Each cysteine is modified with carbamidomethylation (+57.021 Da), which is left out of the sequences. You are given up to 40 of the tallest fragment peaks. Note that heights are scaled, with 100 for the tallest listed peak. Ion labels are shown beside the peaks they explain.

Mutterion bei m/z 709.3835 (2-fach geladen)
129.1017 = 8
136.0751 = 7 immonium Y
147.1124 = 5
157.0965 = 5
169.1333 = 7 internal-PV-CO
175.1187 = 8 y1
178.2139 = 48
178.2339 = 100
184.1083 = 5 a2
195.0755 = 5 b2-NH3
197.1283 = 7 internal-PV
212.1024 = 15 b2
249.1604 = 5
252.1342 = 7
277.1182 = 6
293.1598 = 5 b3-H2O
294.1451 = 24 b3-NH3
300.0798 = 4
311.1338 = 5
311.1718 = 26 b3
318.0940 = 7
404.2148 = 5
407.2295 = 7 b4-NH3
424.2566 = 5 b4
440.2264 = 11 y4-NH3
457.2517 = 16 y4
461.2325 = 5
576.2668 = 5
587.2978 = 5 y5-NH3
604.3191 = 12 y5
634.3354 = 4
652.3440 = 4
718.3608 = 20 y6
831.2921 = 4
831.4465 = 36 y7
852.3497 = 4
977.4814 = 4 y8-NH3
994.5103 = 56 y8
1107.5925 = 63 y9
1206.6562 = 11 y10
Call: NPVLYLNFPQGR
Probability correct: 0.99
Mods: none | Precursor mass error: +0.7 ppm | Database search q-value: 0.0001 | Observed mass: 1416.752 Da

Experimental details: This sample is of Arabidopsis thaliana origin. The sample: strain: Col-0; method: IP-MS, 140 min gradient, Orbitrap. Proteins were digested with trypsin. Fragmentation method: HCD.